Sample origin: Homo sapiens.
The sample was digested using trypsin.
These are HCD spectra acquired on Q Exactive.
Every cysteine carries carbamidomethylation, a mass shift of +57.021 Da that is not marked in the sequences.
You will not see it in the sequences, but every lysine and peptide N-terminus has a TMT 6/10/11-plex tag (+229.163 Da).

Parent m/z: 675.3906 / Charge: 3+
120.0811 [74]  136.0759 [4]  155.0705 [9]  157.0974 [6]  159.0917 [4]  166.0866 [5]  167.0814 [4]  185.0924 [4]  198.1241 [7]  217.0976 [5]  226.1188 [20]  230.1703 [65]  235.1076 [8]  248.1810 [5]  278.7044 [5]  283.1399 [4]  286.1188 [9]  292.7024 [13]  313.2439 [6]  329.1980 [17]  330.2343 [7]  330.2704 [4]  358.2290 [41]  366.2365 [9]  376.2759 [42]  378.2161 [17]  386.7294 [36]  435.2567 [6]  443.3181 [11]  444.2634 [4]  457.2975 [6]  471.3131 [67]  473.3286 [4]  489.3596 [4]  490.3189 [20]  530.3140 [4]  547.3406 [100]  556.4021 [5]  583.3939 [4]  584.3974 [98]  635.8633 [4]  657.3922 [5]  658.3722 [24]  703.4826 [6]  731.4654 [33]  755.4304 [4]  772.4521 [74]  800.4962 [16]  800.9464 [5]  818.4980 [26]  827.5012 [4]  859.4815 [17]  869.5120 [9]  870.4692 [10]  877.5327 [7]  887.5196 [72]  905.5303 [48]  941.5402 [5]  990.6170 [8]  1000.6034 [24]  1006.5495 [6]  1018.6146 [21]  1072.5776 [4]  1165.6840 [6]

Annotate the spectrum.
376.28 -> y1+, 490.32 -> y2+, 547.34 -> y3+, 772.45 -> y5+, 386.73 -> y5++, 859.48 -> y6+, 1006.55 -> y7+, 358.23 -> b1+, 471.31 -> b2+, 584.40 -> b3+, 731.47 -> b4+, 818.50 -> b5+, 905.53 -> b6+, 1018.61 -> b7+, 1165.68 -> b8+, 530.31 -> y3-NH3+, 657.39 -> y4-H2O+, 658.37 -> y4-NH3+, 755.43 -> y5-NH3+, 378.22 -> y5-NH3++, 887.52 -> b6-H2O+, 1000.60 -> b7-H2O+, 330.23 -> a1+, 443.32 -> a2+, 556.40 -> a3+, 877.53 -> a6+, 990.62 -> a7+, 157.10 -> int. SP-CO, 167.08 -> int. SP-H2O, 185.09 -> int. SP, 198.12 -> int. PQ-CO, 217.10 -> int. FS-H2O, 226.12 -> int. PQ, 235.11 -> int. FS, 283.14 -> int. PQG, 120.08 -> imm F, 230.17 -> cleaved tag

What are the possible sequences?
QIIFSSLFSPQGNK (prob. 99%)

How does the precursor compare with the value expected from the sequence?
Calculated m/z 675.3909 implies an error of -0.4 ppm.

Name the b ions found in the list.
b1, b2, b3, b4, b5, b6, b7 and b8.

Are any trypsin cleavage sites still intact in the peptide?
Missed cleavages: none.